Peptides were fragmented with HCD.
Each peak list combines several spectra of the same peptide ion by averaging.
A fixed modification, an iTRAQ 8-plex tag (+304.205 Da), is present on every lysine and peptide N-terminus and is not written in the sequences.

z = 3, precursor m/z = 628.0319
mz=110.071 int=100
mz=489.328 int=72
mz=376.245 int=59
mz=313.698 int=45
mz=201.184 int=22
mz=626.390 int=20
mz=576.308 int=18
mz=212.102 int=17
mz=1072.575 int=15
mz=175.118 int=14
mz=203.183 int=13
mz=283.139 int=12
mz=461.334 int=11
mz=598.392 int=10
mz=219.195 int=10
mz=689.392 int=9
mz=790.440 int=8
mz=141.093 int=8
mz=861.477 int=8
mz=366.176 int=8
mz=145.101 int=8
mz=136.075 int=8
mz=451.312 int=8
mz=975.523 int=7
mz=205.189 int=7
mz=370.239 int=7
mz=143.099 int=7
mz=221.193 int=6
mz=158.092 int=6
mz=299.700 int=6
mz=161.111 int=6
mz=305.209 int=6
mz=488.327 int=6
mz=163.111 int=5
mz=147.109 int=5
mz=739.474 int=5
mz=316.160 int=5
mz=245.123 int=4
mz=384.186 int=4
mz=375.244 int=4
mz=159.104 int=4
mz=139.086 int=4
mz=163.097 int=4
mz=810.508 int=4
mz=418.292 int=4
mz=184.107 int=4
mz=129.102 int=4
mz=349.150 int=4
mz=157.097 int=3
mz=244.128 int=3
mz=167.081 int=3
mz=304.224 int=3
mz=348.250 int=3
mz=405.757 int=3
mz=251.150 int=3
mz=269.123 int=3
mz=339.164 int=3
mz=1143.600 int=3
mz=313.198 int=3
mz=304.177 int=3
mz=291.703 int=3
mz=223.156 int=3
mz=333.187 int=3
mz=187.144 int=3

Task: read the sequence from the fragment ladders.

Precursor: m/z 628.0319; charge: 3+; neutral mass: 1881.074 Da.

y ladder as read from the C-terminus, with water plus a proton (19.018) as the base:
y1 175.118: +156.100 = R
y3 333.187: +158.069 = a gap (could be A + S, or G + T, in either order)
y? 576.308: +243.121 = a gap (could be R + S, in either order)
y? 689.392: +113.084 = L/I
y? 790.440: +101.048 = T
y? 861.477: +71.037 = A
y? 975.523: +114.046 = N
y? 1072.575: +97.052 = P
y? 1143.600: +71.025 = A
Last y ion to MH+: 738.48 = residues left unassigned

For the b series, read from the N-terminus and start from a proton (1.007):
b1 376.245: +375.238 = A with the terminal +304.21
b2 489.328: +113.083 = L/I
b3 626.390: +137.062 = H
b4 739.474: +113.084 = L/I
b5 810.508: +71.034 = A

So far the sequence reads ALHLAPNATL[243.121][158.069]R, with masses in place of the unread parts. Leu and Ile weigh the same, so both are written L.

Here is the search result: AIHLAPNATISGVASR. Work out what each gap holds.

The gap of 243.121 is SGV, calculated 243.122.
The gap of 158.069 is AS, calculated 158.069.
The peptide's calculated mass is 1881.074 Da.

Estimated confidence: confident
Ion assignments: 110.071 imm H, 129.102 internal GV-CO, 157.097 internal GV, 158.092 y1-NH3, 175.118 y1, 184.107 internal PN-CO, 212.102 internal PN, 223.156 internal IH-CO, 244.128 internal SGV, 245.123 y2-NH3, 251.150 internal IH, 283.139 internal APN, 305.209 tag ion, 313.698 b3(2+), 316.160 y3-NH3, 333.187 y3, 348.250 a1, 370.239 b4(2+), 376.245 b1, 384.186 internal PNAT, 405.757 b5(2+), 461.334 a2, 489.328 b2, 576.308 y6, 598.392 a3, 626.390 b3, 689.392 y7, 739.474 b4, 790.440 y8, 810.508 b5, 861.477 y9, 975.523 y10, 1072.575 y11, 1143.600 y12